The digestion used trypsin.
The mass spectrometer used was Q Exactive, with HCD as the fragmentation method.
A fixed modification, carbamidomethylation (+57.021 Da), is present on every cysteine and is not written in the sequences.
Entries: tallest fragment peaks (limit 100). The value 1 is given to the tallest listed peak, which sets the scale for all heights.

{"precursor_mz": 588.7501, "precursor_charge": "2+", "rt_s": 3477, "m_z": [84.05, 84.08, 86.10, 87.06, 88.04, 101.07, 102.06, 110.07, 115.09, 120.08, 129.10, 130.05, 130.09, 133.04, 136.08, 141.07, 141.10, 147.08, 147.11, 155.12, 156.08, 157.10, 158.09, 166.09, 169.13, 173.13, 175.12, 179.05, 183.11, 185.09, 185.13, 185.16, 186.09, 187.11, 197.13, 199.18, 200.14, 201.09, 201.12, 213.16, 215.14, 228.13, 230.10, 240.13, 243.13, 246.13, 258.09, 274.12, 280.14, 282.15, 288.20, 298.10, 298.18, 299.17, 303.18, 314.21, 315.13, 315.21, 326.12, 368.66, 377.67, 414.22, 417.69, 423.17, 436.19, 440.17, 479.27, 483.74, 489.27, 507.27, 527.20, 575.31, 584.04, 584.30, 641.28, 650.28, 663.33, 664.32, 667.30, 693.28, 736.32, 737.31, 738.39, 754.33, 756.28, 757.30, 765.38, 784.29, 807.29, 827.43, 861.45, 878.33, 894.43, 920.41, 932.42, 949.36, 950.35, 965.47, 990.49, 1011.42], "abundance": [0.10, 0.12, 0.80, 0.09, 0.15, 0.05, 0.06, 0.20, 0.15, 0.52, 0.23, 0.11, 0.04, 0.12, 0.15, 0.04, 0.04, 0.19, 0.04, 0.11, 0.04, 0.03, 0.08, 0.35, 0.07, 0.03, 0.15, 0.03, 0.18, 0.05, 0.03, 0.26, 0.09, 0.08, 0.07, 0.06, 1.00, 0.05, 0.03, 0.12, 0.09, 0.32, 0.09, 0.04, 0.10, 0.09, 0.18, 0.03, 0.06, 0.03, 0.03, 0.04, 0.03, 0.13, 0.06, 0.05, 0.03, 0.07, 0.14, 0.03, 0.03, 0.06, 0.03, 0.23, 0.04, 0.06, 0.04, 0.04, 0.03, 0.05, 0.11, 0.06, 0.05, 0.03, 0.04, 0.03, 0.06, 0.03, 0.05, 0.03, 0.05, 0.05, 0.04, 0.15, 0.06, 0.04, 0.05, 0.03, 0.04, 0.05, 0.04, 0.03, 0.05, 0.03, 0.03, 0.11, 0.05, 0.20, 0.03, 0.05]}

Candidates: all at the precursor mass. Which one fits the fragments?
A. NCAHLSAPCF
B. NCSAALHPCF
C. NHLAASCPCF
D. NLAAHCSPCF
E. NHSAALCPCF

D

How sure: near certain
Peak identities: 86.10: Imm-L/I, 87.06: a1, 110.07: Imm-H, 120.08: Imm-F, 133.04: Imm-C(cam), 157.10: int. SP-CO, 166.09: y1, 185.09: int. SP, 185.13: int. LA, 200.14: a2, 228.13: b2, 230.10: int. PC-CO, 258.09: int. PC, 280.14: int. AAH, 282.15: b3-NH3, 298.10: int. HC, 299.17: b3, 326.12: y2, 368.66: b7-H2O++, 377.67: b7++, 417.69: b8-NH3++, 423.17: y3, 440.17: int. AAHC, 479.27: a5, 507.27: b5, 650.28: b6-NH3, 667.30: b6, 736.32: b7-H2O, 737.31: b7-NH3, 754.33: b7, 807.29: y6, 878.33: y7, 949.36: y8, 1011.42: b9